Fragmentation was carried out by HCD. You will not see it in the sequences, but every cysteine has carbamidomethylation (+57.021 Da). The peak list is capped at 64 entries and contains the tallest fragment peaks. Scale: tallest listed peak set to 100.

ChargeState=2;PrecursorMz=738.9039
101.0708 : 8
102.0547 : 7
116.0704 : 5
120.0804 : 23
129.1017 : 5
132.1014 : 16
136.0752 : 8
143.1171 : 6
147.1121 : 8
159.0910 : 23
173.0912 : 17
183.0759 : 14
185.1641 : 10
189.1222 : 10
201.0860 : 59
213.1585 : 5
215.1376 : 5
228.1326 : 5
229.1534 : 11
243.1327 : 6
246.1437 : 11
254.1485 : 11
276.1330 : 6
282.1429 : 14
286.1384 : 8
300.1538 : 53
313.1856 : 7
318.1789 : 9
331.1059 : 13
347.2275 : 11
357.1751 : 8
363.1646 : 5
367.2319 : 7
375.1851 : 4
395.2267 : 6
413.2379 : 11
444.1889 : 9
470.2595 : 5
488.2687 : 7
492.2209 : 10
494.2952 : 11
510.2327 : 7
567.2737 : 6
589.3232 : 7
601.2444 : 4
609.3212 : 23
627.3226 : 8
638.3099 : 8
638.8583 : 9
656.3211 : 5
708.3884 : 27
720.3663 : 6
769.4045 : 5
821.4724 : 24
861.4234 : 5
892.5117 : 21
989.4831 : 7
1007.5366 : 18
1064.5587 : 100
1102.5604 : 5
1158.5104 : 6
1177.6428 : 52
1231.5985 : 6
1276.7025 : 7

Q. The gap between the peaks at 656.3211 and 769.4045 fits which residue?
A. Difference 113.0834, in line with leucine or isoleucine (L/I) (residue mass 113.0841).

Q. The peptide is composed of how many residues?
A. 14 residues.

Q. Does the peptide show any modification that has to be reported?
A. No, none to report.

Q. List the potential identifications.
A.
1. EAVLGDALVDFSLK [99%]

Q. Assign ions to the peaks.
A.
y_10: 1064.5587
b_2: 201.0860
b_3: 300.1538
y_11: 1177.6428
y_6: 708.3884
y_7: 821.4724
immonium F: 120.0804
y_5: 609.3212
y_8: 892.5117
y_9: 1007.5366
a_2: 173.0912
b_3-H2O: 282.1429
b_2-H2O: 183.0759
y_4: 494.2952
y_3: 347.2275
b_4: 413.2379
int. VL-CO: 185.1641
y_12++: 638.8583
b_7-H2O: 638.3099
int. LGDA: 357.1751
int. LGD: 286.1384
y_1: 147.1121
y_12: 1276.7025
y_11++: 589.3232
a_1: 102.0547
b_4-H2O: 395.2267
b_6-H2O: 567.2737
y_1-H2O: 129.1017
b_8: 769.4045
b_5: 470.2595
b_7: 656.3211
int. VL: 213.1585

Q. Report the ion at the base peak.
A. m/z 1064.5587 is y_10: the last 10 residues (GDALVDFSLK), charge 1+.

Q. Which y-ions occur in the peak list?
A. y1, y3, y4, y5, y6, y7, y8, y9, y10, y11 and y12.